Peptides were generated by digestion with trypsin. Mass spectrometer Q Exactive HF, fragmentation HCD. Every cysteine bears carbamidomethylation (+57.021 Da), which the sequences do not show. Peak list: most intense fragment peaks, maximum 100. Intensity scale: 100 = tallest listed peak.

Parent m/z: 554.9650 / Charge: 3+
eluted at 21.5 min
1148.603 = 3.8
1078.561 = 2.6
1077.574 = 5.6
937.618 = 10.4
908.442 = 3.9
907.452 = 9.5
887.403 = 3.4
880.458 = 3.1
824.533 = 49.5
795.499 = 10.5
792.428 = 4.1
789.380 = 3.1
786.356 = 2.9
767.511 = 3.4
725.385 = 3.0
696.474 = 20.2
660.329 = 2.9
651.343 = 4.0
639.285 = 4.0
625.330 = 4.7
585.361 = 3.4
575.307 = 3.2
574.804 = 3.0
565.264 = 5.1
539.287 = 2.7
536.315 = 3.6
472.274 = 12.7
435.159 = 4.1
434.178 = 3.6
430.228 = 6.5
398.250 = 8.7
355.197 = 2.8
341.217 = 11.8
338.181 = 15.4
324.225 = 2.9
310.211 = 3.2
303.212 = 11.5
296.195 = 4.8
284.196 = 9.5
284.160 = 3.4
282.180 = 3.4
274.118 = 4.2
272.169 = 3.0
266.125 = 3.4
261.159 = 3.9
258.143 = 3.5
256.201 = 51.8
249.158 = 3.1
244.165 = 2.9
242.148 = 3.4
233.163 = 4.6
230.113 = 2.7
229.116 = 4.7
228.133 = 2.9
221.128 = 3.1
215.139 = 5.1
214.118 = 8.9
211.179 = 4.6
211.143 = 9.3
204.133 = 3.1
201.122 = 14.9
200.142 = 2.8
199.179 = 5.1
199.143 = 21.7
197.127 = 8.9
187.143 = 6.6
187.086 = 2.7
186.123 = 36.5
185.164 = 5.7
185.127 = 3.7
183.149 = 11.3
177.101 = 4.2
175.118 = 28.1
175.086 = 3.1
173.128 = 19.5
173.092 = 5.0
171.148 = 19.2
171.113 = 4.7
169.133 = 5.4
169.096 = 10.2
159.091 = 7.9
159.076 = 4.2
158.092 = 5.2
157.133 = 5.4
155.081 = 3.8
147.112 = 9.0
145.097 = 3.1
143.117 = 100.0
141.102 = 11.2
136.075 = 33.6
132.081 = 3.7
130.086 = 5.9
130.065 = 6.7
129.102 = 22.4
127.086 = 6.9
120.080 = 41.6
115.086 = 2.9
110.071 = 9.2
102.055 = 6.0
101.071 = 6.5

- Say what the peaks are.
  y1 175.118; y2 303.212; y6 792.428; y7 907.452; y9 1077.574; y9++ 539.287; y10 1148.603; y10++ 574.804; y11++ 625.330; y13++ 725.385; b2 214.118; y1-NH3 158.092; a2 186.123; imm. F 120.080; y10++ M+1 575.307

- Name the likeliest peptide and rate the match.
  NVSLTAGIDNLFDKR
Chance of being right: 0.99
Could also be: nothing close